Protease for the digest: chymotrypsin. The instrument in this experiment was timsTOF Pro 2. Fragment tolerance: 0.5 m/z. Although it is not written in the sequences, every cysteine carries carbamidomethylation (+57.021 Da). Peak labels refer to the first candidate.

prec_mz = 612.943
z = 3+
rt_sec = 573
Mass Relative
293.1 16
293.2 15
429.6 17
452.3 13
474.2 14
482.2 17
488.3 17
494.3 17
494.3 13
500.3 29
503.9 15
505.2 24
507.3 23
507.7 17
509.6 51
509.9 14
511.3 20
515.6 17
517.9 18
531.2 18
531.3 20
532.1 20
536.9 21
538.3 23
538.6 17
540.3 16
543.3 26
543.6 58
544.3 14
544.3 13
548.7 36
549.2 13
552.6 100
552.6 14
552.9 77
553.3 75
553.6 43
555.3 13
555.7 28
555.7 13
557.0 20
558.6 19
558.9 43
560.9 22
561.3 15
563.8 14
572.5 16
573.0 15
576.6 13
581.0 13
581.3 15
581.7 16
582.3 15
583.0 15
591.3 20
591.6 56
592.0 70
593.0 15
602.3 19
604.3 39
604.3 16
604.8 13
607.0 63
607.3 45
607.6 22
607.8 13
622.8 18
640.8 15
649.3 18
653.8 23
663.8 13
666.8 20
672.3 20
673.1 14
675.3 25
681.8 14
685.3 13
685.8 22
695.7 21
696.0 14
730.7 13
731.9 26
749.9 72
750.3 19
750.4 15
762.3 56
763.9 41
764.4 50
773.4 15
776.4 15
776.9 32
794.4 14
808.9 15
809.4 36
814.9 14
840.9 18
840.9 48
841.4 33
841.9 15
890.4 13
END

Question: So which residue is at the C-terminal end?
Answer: Tyrosine (Y)

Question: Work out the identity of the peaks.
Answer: 505.2 is y(4), 604.3 is y(5), 675.3 is y(6), 762.3 is y(7), 776.4 is y(13)++, 840.9 is y(14)++, 685.3 is b(6), 474.2 is b(8)++, 538.3 is b(9)++, 666.8 is b(12)++, 763.9 is b(14)++, 890.4 is y(8) or y(15)++, 607.0 is p-H2O+++

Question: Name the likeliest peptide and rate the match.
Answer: GVEQDRM[+15.9949]DKSAVGHEY
P(correct): 0.99

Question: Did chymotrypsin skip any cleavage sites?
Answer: No, none.

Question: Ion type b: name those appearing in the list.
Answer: b6, b8, b9, b12 and b14.